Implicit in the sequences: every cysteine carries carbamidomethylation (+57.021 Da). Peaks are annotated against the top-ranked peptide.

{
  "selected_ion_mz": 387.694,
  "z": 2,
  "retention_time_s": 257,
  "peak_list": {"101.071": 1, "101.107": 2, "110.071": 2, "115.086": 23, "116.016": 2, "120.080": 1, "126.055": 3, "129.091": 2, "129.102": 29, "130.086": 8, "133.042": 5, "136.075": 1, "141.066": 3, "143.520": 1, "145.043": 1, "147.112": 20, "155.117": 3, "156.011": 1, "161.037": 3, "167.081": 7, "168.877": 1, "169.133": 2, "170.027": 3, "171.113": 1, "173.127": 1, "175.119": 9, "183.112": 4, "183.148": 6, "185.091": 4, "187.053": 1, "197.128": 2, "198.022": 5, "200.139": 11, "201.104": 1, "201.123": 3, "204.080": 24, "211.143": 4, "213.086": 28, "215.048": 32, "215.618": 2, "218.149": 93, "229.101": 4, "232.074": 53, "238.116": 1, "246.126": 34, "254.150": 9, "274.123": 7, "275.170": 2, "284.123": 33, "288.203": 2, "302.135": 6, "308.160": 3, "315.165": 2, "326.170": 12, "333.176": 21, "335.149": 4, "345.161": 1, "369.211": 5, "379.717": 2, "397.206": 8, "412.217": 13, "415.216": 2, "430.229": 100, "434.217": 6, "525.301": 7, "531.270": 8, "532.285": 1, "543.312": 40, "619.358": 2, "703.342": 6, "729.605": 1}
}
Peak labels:
immonium K: 101.107
y1-H2O+: 129.102
y1-NH3+: 130.086
immonium C(cam): 133.042
y1+: 147.112
int. LP-CO: 183.148
int. PD-CO: 185.091
y2-H2O+: 200.139
y2-NH3+: 201.123
a2+: 204.080
int. LP: 211.143
int. PD: 213.086
y4++: 215.618
y2+: 218.149
b2+: 232.074
int. CL-CO: 246.126
int. CL: 274.123
int. PDA: 284.123
y3-H2O+: 315.165
int. LPD: 326.170
y3+: 333.176
b3+: 345.161
int. LPDA: 397.206
y4-H2O+: 412.217
y4+: 430.229
y5-H2O+: 525.301
y5+: 543.312
y6+: 703.342
Possible identities:
* ACLPDAK - near certain, 99%
Backbone bonds with an ion: 6 of 6; Precursor neutral mass: 773.373 Da; Stretches of unproven order: none

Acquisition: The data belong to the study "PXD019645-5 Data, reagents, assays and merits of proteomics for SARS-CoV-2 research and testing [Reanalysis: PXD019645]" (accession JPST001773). Protease for the digest: trypsin. The experiment used Orbitrap Fusion Lumos as its mass spectrometer.